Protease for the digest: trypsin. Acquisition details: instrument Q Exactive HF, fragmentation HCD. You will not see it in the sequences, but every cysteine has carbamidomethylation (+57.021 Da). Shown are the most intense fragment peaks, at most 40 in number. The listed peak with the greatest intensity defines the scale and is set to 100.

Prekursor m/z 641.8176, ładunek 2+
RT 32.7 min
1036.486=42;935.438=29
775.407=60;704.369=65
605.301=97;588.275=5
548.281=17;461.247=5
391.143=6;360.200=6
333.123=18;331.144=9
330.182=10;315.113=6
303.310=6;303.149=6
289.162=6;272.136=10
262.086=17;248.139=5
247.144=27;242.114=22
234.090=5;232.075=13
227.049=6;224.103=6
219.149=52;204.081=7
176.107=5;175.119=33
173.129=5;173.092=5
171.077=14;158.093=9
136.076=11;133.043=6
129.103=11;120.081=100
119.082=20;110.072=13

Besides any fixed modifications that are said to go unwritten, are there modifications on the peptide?
No, none.

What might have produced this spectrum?
VFTCAVGSTANR (prob. 99%)

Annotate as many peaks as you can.
- y1, 175.119
- y2, 289.162
- y3, 360.200
- y4, 461.247
- y5, 548.281
- y6, 605.301
- y7, 704.369
- y8, 775.407
- y9, 935.438
- y10, 1036.486
- b2, 247.144
- y1-NH3, 158.093
- y2-NH3, 272.136
- y6-NH3, 588.275
- b3-H2O, 330.182
- a2, 219.149
- internal-TA, 173.092
- internal-CA-CO, 204.081
- internal-CA, 232.075
- internal-TC-CO, 234.090
- internal-TC, 262.086
- internal-TCA-H2O, 315.113
- internal-CAV, 331.144
- internal-TCA, 333.123
- imm F, 120.081
- imm C(cam), 133.043